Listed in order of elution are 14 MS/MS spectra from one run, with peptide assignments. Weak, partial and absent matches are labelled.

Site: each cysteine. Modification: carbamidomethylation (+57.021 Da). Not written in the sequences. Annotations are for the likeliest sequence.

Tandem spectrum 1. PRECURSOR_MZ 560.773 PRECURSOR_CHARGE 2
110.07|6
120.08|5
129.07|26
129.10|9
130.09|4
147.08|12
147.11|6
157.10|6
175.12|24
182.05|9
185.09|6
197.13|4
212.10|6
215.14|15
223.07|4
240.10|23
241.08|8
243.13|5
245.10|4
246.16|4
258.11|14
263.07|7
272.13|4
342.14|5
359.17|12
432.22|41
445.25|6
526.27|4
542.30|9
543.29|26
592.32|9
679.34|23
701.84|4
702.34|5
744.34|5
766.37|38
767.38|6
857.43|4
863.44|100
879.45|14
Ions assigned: 175.12 y1 +R; 246.16 y2 +A; 445.25 y4 +AQ; 592.32 y5 +F; 863.44 y8 +PSS; 432.22 y8 2+; 258.11 b2 +EQ; 240.10 b2-H2O; 241.08 b2-NH3; 157.10 int PS-CO; 185.09 int PS; 120.08 imm F
Shortlist:
#1 EQPSSFAQAR 99%
PTMs: none | Bonds covered: 5 of 9 | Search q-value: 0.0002

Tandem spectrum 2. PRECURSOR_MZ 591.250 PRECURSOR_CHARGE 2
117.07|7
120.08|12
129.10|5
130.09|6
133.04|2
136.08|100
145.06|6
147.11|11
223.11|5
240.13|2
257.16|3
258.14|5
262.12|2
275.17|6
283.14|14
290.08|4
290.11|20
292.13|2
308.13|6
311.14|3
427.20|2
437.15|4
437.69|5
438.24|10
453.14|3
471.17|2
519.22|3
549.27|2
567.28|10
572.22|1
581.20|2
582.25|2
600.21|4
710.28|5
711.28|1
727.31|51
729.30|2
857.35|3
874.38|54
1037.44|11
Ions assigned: 147.11 y1 +K; 275.17 y2 +Q; 438.24 y3 +Y; 567.28 y4 +E; 727.31 y5 +C; 874.38 y6 +F; 437.69 y6 2+; 1037.44 y7 +Y; 519.22 y7 2+; 145.06 b2 +GS; 308.13 b3 +Y; 129.10 y1-H2O; 130.09 y1-NH3; 257.16 y2-H2O; 258.14 y2-NH3; 549.27 y4-H2O; 710.28 y5-NH3; 857.35 y6-NH3; 290.11 b3-H2O; 117.07 a2; 582.25 parent-H2O 2+; 283.14 int YF-CO; 290.08 int CE; 292.13 int YQ; 311.14 int YF; 437.15 int FCE; 453.14 int CEY; 471.17 int YFC; 581.20 int CEYQ; 600.21 int YFCE; 120.08 imm F; 133.04 imm C(cam); 136.08 imm Y
Shortlist:
#1 GSYFCEYQK 99%
PTMs: only the fixed ones | Bonds covered: 7 of 8 | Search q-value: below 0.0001

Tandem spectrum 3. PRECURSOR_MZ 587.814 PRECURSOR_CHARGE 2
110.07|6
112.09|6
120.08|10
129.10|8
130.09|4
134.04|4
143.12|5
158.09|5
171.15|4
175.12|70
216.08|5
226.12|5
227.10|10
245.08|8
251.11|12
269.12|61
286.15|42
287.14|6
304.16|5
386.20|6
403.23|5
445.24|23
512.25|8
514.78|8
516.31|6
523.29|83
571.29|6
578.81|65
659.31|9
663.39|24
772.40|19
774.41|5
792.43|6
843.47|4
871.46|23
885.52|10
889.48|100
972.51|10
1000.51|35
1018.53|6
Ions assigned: 175.12 y1 +R; 304.16 y2 +E; 403.23 y3 +V; 516.31 y4 +L; 663.39 y5 +F; 792.43 y6 +E; 889.48 y7 +P; 445.24 y7 2+; 523.29 y8 2+ +R; 286.15 b2 +ER; 512.25 b4 +PE; 659.31 b5 +F; 772.40 b6 +L; 871.46 b7 +V; 1000.51 b8 +E; 158.09 y1-NH3; 287.14 y2-NH3; 386.20 y3-NH3; 774.41 y6-H2O; 514.78 y8-NH3 2+; 269.12 b2-NH3; 972.51 a8; 578.81 parent-H2O 2+; 227.10 int PE; 112.09 imm R-NH3; 120.08 imm F
Shortlist:
#1 ERPEFLVER 99%
PTMs: none | Bonds covered: 8 of 8 | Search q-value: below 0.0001

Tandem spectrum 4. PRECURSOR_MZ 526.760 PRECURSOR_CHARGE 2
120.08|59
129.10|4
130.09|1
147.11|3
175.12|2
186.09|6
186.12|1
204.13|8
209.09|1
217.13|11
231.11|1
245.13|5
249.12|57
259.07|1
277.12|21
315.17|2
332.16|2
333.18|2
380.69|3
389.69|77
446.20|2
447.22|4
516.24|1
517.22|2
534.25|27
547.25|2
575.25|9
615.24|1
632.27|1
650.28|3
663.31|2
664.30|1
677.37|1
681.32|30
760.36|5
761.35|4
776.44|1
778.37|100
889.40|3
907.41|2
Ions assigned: 175.12 y1 +R; 677.37 y5; 776.44 y6 +V; 259.07 b2-H2O
Shortlist:
#1 EM[Oxidation]VM[Oxidation]ELIR 70%
#2 none of these 30%
Probably co-isolated: FEPFSNEGK [z=2] - 147.11 y1; 204.13 y2; 277.12 b2; 333.18 y3; 447.22 y4; 534.25 y5; 681.32 y6; 778.37 y7; 907.41 y8

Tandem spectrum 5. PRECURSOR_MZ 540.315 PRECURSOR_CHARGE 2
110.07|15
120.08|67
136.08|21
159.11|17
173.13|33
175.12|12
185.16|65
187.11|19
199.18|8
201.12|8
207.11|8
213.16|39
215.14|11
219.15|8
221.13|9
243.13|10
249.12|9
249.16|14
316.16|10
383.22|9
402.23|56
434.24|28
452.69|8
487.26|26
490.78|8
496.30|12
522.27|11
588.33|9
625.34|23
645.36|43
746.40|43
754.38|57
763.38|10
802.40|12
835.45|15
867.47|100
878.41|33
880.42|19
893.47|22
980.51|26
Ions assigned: 175.12 y1 +R; 383.22 y3 +HA; 496.30 y4 +L; 625.34 y5 +E; 754.38 y6 +E; 867.47 y7 +I; 434.24 y7 2+; 490.78 y8 2+ +I; 213.16 b2 +VI; 185.16 a2; 110.07 imm H
Shortlist:
#1 VIIEELHAR 99%
PTMs: none | Bonds covered: 7 of 8 | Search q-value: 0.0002
Probably co-isolated: VSFTGSVPTGK [z=2] - 187.11 b2; 402.23 y4; 645.36 y7; 746.40 y8; 893.47 y9

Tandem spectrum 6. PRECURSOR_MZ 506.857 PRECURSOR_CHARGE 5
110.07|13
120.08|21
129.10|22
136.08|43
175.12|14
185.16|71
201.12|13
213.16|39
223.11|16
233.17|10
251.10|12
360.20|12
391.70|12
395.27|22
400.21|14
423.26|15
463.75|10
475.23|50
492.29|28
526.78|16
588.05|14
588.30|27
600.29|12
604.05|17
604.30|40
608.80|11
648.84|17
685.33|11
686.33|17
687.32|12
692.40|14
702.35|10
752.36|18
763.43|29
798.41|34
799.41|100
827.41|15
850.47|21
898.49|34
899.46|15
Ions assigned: 175.12 y1 +R; 604.30 y5; 526.78 y9 2+; 648.84 y11 2+ +PF; 608.80 b10-H2O 2+; 201.12 a2; 110.07 imm H; 120.08 imm F
Shortlist:
#1 VEM[Oxidation]M[Oxidation]FSHVLKPFPTHITQAER 60%
#2 none of these 40%

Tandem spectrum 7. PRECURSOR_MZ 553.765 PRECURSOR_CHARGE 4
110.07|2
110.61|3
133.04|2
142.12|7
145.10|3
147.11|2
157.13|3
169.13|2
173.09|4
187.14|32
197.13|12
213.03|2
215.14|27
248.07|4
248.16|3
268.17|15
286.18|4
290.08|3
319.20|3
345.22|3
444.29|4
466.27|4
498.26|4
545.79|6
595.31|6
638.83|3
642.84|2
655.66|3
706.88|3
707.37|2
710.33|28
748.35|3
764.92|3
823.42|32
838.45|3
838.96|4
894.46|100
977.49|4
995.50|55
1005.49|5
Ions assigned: 345.22 y3 +LGR; 444.29 y4 +V; 764.92 y13 2+; 838.45 y14 2+ +F; 655.66 y16 3+ +CE; 248.07 b2 +SC; 642.84 y11-NH3 2+; 706.88 y12-NH3 2+; 894.46 y15-NH3 2+; 110.07 imm H; 133.04 imm C(cam); 838.96 y14 2+ iso1
Shortlist:
#1 SCCEFVQQHLDHNLVLGR 90%
PTMs: only the fixed ones | Bonds covered: 5 of 17 | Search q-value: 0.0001

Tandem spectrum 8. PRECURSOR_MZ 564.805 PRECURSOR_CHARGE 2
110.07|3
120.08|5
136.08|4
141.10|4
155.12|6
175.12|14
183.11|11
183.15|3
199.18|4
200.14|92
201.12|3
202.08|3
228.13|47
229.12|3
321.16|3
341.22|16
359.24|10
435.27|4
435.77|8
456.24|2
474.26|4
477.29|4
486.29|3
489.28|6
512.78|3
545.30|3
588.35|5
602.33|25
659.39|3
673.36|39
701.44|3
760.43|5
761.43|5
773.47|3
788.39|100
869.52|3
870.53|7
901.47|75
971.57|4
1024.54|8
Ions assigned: 175.12 y1 +R; 359.24 y3 +AL; 474.26 y4 +D; 545.30 y5 +A; 602.33 y6 +G; 673.36 y7 +A; 788.39 y8 +D; 901.47 y9 +I; 228.13 b2 +NL; 341.22 b3 +I; 456.24 b4 +D; 200.14 a2; 201.12 int ID-CO; 229.12 int ID
Shortlist:
#1 NLIDAGADALR 99%
PTMs: none | Bonds covered: 8 of 10 | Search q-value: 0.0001 | Protein match: Inosine-5'-monophosphate dehydrogenase (IMPDH, A0A8D3DIS6)

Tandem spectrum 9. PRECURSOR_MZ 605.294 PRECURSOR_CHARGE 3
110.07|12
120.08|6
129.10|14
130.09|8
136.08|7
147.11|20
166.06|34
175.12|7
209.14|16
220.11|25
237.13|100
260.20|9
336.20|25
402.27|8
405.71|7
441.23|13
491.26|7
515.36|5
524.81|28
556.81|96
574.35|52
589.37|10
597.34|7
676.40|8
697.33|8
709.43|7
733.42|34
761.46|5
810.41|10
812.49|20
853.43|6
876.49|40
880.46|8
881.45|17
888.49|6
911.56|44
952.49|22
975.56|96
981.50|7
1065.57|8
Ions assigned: 175.12 y1 +R; 589.37 y5; 676.40 y6 +S; 733.42 y7 +G; 880.46 y8 +M[Oxidation]; 981.50 y9 +T; 491.26 y9 2+
Shortlist:
#1 GGEM[Oxidation]VETLTM[Oxidation]GSTSLIR 90%
PTMs: oxidation on M4 and oxidation on M10 | Bonds covered: 6 of 16 | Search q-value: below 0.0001

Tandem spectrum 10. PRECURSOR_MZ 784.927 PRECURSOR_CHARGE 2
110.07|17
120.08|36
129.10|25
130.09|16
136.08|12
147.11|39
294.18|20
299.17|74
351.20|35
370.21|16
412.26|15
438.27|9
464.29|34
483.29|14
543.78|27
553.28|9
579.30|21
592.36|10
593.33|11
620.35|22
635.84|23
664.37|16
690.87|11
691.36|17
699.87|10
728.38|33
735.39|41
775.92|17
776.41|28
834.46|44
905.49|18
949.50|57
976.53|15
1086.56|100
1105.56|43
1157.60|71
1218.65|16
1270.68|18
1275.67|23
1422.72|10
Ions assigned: 147.11 y1 +K; 294.18 y2 +F; 351.20 y3 +G; 464.29 y4 +L; 593.33 y5 +E; 664.37 y6 +A; 949.50 y9 +DVA; 1086.56 y10 +H; 543.78 y10 2+; 1157.60 y11 +A; 579.30 y11 2+; 1270.68 y12 +L; 635.84 y12 2+; 699.87 y13 2+ +Q; 728.38 y14 2+ +G; 299.17 b3 +LGQ; 412.26 b4 +L; 483.29 b5 +A; 620.35 b6 +H; 905.49 b9 +DVA; 976.53 b10 +A; 1105.56 b11 +E; 553.28 b11 2+; 1218.65 b12 +L; 1275.67 b13 +G; 129.10 y1-H2O; 130.09 y1-NH3; 690.87 y13-H2O 2+; 691.36 y13-NH3 2+; 592.36 a6; 775.92 parent-H2O 2+; 776.41 parent-NH3 2+; 370.21 int GQLA; 110.07 imm H; 120.08 imm F
Shortlist:
#1 LGQLAHDVAAELGFK 99%
PTMs: none | Bonds covered: 12 of 14 | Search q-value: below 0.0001

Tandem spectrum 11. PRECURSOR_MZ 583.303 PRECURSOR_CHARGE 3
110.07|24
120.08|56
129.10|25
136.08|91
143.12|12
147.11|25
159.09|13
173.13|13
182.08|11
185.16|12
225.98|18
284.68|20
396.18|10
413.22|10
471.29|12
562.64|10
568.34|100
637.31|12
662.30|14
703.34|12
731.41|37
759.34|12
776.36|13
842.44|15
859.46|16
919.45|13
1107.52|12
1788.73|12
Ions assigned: 147.11 y1 +K; 471.29 y4 +PVQ; 568.34 y5 +P; 284.68 y5 2+; 731.41 y6 +Y; 859.46 y7 +Q; 413.22 b5; 776.36 b8 +TDF; 129.10 y1-H2O; 842.44 y7-NH3; 396.18 b5-NH3; 759.34 b8-NH3; 120.08 imm F; 136.08 imm Y
Shortlist:
#1 NGAGLTDFIQYPPVQK 90%
PTMs: none | Bonds covered: 7 of 15 | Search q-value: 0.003

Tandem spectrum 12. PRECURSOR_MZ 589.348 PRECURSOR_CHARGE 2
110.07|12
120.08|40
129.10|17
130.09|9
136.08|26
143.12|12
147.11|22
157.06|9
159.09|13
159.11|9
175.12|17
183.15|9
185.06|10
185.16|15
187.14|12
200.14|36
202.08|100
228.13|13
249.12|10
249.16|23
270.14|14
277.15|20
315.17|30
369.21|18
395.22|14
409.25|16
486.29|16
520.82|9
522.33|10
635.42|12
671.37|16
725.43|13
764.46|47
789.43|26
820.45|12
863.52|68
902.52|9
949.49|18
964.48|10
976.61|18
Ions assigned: 147.11 y1 +K; 409.25 y3 +YV; 522.33 y4 +L; 635.42 y5 +I; 764.46 y6 +E; 863.52 y7 +V; 976.61 y8 +I; 202.08 b2 +SN; 315.17 b3 +I; 129.10 y1-H2O; 130.09 y1-NH3; 185.06 b2-NH3; 200.14 int NI-CO; 228.13 int NI; 249.16 int LY-CO; 277.15 int LY; 136.08 imm Y
Shortlist:
#1 SNIVEILYVK 99%
PTMs: none | Bonds covered: 7 of 9 | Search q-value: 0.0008

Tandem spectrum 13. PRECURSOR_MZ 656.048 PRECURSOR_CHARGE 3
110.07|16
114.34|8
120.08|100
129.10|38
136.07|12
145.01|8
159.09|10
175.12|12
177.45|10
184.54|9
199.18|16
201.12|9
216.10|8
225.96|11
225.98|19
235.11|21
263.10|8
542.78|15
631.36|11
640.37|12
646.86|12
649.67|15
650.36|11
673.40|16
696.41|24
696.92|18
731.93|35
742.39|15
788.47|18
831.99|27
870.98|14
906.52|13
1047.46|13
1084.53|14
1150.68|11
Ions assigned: 175.12 y1 +R; 673.40 y6; 1150.68 y10; 696.41 y12 2+ +LQ; 731.93 y13 2+ +A; 788.47 y14 2+ +L; 831.99 y15 2+ +S; 906.52 y8-NH3; 631.36 y11-NH3 2+; 129.10 a2; 201.12 int SL; 235.11 int FS; 110.07 imm H; 120.08 imm F
Shortlist:
#1 GVFSLALQNLHIQSLGLR 90%
PTMs: none | Bonds covered: 7 of 17 | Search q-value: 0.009

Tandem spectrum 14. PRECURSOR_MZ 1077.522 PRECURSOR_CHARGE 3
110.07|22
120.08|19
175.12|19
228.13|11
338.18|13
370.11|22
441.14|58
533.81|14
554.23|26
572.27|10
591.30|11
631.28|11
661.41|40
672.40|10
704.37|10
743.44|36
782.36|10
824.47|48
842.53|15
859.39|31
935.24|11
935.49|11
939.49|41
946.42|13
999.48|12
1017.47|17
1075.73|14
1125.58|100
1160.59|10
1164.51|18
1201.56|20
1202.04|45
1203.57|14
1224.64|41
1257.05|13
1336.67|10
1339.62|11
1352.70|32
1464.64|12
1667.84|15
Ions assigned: 175.12 y1 +R; 338.18 y2 +Y; 661.41 y5 +PLL; 824.47 y6 +Y; 939.49 y7 +D; 1125.58 y8 +W; 1224.64 y9 +V; 1352.70 y10 +Q; 1667.84 y13 +TDV; 631.28 b6; 859.39 b8 +DI; 946.42 b9 +S; 1017.47 b10 +A; 1164.51 b11 +F; 1464.64 b14 +DGQ; 228.13 int QV; 572.27 int PVM[Oxidation]DI; 120.08 imm F
Shortlist:
#1 TGEPVM[Oxidation]DISAFDGQVTDVQVWDYPLLYR 99%
PTMs: oxidation on M6 | Bonds covered: 15 of 27 | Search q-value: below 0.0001

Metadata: Sample: Scophthalmus maximus. Sample details: material: liver lipid droplets; time: 48 hours post-injection; treatment: PBS injection (control). The sample was digested using trypsin. How were the spectra acquired? On Q Exactive HF, using HCD.